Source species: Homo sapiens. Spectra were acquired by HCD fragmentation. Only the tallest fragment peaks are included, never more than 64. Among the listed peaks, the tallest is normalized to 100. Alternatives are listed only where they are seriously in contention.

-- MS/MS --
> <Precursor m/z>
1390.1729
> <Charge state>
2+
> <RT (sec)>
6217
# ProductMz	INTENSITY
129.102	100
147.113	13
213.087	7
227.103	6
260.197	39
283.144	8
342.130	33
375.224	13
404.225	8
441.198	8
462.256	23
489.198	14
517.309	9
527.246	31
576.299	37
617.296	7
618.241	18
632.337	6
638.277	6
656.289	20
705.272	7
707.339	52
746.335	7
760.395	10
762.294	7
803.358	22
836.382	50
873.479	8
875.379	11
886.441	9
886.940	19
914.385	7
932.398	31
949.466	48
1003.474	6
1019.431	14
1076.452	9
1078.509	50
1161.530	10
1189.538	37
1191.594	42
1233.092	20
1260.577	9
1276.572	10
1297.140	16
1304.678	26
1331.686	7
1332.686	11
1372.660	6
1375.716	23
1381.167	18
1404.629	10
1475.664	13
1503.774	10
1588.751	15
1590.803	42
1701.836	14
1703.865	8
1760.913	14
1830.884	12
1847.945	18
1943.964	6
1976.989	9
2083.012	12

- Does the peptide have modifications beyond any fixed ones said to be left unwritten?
  No, there is none to report.

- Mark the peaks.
  y(1) = 147.113; y(2) = 260.197; y(3) = 375.224; y(4) = 462.256; y(5) = 576.299; y(6) = 707.339; y(7) = 836.382; y(8) = 949.466; y(9) = 1078.509; y(10) = 1191.594; y(11) = 1304.678; y(12) = 1375.716; y(13) = 1503.774; y(14) = 1590.803; y(16) = 1760.913; y(17) = 1847.945; y(18) = 1976.989; y(22)++ = 1233.092; y(23)++ = 1297.140; b(5) = 527.246; b(6) = 656.289; b(7) = 803.358; b(8) = 932.398; b(9) = 1019.431; b(10) = 1076.452; b(11) = 1189.538; b(12) = 1276.572; b(13) = 1404.629; b(14) = 1475.664; b(15) = 1588.751; b(16) = 1701.836; b(17) = 1830.884; b(18) = 1943.964; b(23)++ = 1260.577; y(1)-H2O = 129.102; b(6)-H2O = 638.277; b(8)-H2O = 914.385; parent-H2O++ = 1381.167; internal PD = 213.087; internal PDE = 342.130; internal PDEF = 489.198; internal PDEFE = 618.241; internal PDEFES = 705.272

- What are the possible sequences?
  * GEKPDEFESGISQALLELEMNSDLK (99%)

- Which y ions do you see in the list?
  y1, y2, y3, y4, y5, y6, y7, y8, y9, y10, y11, y12, y13, y14, y16, y17, y18, y22 and y23.

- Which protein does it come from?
  Small ribosomal subunit protein eS7 (RPS7, P62081), residues 13 to 37.

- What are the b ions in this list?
  b5, b6, b7, b8, b9, b10, b11, b12, b13, b14, b15, b16, b17, b18 and b23.

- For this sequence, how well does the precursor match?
  The calculated value is m/z 1390.1708, and the resulting error is +1.5 ppm.